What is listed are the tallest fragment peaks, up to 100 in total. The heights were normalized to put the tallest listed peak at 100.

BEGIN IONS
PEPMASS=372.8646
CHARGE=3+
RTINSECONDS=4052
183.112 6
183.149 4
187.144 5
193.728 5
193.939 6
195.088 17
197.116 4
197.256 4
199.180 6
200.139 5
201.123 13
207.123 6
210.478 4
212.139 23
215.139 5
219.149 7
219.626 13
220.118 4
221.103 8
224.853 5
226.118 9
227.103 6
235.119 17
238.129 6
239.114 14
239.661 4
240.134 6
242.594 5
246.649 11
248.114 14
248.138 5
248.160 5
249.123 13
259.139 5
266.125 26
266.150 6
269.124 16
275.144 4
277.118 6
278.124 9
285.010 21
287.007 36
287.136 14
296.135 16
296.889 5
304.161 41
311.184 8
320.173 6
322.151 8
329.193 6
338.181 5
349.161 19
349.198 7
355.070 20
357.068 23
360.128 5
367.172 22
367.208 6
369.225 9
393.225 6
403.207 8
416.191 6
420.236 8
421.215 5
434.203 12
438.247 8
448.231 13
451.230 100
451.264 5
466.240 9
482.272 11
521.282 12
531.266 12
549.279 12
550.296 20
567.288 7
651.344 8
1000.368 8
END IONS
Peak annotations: 226.118 (y3(2+)), 238.129 (a3), 248.114 (b3-18), 266.125 (b3), 275.144 (b6-18(2+)), 278.124 (internal GHT-18), 287.136 (y2-17), 296.135 (internal GHT), 304.161 (y2), 320.173 (internal HTV-18), 338.181 (internal HTV), 349.161 (b4-18), 367.172 (b4), 434.203 (y3-17), 438.247 (a5), 448.231 (b5-18), 451.230 (y3), 466.240 (b5), 549.279 (b6-18), 550.296 (y4), 567.288 (b6), 651.344 (y5)
Call: AGHTVTVFER
Est. probability: 99%
Modifications: none
Monoisotopic mass: 1115.5724 Da
Precursor error: -0.3 ppm
Backbone bonds with an ion: 6 of 9
Protein: Glutamate synthase, small subunit (gltD-2, Q8KFC5)
Species: Chlorobaculum tepidum

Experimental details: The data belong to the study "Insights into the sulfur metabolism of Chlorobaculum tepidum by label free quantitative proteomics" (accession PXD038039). Origin (species): Chlorobaculum tepidum TLS. Experimental condition: material: whole cell lysate; time: 40 hours post incubation. The protein sample was treated with trypsin for digestion. Fragmentation | HCD.